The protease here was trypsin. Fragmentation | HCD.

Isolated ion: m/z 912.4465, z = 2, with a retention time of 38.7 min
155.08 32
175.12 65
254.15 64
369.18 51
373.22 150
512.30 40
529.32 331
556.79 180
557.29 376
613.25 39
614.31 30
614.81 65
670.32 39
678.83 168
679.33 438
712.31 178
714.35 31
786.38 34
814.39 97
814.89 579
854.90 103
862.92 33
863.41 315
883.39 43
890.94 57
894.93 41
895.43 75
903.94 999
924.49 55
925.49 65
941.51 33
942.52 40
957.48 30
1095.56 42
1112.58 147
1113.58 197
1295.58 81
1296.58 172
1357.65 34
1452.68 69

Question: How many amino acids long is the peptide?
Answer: 17 residues long.

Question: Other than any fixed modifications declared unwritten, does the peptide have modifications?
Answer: None.

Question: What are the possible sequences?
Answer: VPGVDEDGNPISDRPTR
Reliability: firm
Other possibilities: none close

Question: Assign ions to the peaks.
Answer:
| m/z | ion |
|---|---|
| 155.08 | internal PG |
| 175.12 | y1 |
| 254.15 | b3 |
| 369.18 | internal PGVD |
| 373.22 | y3 |
| 512.30 | y4-NH3 |
| 529.32 | y4 |
| 556.79 | y10 2+ |
| 613.25 | internal PGVDED |
| 614.31 | y11 2+ |
| 670.32 | y12-NH3 2+ |
| 678.83 | y12 2+ |
| 712.31 | b7 |
| 714.35 | y6-NH3 |
| 814.39 | y15 2+ |
| 862.92 | y16 2+ |
| 883.39 | b9 |
| 903.94 | prec-NH3 2+ |
| 924.49 | y8-NH3 |
| 941.51 | y8 |
| 1095.56 | y10-NH3 |
| 1112.58 | y10 |
| 1113.58 | y10 isotope |
| 1295.58 | b13 |